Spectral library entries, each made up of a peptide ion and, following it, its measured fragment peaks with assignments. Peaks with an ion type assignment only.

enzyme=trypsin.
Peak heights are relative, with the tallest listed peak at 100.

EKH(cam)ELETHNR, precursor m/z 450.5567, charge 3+
102.055 51 a1
110.071 85 Imm-H
175.119 79 y1
213.614 98 y3 2+
240.134 32 b2-H2O
264.138 65 y4 2+
272.135 26 y2-NH3
289.162 81 y2
364.844 50 y8 3+
426.220 97 y3
444.552 84 prec-H2O 3+
527.269 100 y4
546.763 67 y8 2+
563.255 23 b4-H2O
656.314 41 y5
898.435 32 y7
ID confidence: 85%